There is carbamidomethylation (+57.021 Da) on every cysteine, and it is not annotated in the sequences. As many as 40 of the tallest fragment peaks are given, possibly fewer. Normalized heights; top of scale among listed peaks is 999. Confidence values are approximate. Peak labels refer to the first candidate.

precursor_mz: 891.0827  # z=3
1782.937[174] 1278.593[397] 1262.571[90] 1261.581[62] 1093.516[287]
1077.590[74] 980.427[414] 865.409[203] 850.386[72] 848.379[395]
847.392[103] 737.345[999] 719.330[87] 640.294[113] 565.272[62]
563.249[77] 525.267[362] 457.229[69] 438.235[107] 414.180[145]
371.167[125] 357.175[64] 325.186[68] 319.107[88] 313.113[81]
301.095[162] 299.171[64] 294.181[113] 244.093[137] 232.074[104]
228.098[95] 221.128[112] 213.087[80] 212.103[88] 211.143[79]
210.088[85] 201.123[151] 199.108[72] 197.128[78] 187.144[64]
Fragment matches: {"y(7)": 737.345, "y(9)": 980.427, "y(12)": 1278.593, "y(8)-NH3": 848.379, "y(5)": 525.267, "y(10)": 1093.516, "y(8)": 865.409, "b(3)-H2O": 301.095, "SI internal": 201.123, "b(4)-H2O": 414.180, "NE internal": 244.093, "y(6)": 640.294, "y(2)": 294.181, "y(4)": 438.235, "b(2)": 232.074, "y(8)-H2O": 847.392, "b(3)": 319.107, "y(7)-H2O": 719.330, "PD internal": 213.087, "IGQ internal": 299.171, "QLD internal": 357.175, "y(12)-NH3": 1261.581}
Suggested sequence: ACSIAQTAFNESIGQLDQPDSGSFK - good
Molecular formula: C113H175N31O42S
Theoretical neutral mass: 2670.2232 Da
Error: +1.2 ppm
Explained intensity: 75%
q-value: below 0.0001
Taxon: Schistosoma mansoni
Measured neutral mass: 2670.226 Da
Order not fixed by the main ion series: A1-C2, I4-I13, G14-Q15, G22-S23, F24-K25

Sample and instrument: The sample was sourced from Schistosoma mansoni. Conditions of this sample: material: male posterior third (back end); time: adult, 45 days after mouse infection; sex: male. Digestion protease: trypsin.